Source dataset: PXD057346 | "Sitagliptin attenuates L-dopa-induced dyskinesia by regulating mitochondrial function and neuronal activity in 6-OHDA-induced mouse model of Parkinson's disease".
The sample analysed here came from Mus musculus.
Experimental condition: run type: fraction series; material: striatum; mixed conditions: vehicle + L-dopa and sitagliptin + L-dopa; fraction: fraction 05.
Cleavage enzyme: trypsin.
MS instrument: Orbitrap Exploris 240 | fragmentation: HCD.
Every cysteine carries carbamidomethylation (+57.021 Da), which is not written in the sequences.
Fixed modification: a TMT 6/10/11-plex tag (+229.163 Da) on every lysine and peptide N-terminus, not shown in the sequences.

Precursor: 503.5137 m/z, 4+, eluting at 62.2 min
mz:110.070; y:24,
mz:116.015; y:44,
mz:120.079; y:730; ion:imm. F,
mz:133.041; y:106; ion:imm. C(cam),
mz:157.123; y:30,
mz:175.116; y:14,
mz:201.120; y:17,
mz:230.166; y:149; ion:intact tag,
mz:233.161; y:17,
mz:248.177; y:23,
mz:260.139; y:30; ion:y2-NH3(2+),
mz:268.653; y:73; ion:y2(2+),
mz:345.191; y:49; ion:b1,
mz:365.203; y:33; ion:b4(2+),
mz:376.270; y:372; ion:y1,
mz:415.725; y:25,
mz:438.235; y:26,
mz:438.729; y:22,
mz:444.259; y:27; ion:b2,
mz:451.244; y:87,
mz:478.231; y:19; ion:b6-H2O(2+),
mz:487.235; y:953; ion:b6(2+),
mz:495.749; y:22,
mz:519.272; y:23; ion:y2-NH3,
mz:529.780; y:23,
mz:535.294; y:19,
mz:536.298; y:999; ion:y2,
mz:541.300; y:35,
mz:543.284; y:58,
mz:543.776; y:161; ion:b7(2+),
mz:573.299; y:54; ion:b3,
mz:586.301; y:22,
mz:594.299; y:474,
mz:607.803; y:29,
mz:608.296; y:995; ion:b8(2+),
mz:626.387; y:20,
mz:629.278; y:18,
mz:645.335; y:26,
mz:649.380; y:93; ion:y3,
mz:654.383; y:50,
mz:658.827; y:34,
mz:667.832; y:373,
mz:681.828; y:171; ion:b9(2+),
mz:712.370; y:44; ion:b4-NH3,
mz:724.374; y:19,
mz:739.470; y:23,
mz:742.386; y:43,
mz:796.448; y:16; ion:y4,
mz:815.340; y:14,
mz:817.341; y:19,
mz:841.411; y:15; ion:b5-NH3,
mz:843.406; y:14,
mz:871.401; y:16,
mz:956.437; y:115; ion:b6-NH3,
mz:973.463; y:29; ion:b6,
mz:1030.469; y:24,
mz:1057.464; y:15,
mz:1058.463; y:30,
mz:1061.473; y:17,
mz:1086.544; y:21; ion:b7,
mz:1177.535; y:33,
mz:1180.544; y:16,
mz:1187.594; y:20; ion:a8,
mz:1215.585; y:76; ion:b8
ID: DVEREDIEFICK
Confidence: 0.99
PTMs: only the fixed ones; Precursor mass error: -12.0 ppm; Share of listed intensity explained: 75%; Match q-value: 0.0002; Protein's organism: Mus musculus; Measured neutral mass: 2010.026 Da; Stretches of unproven order: E5-D6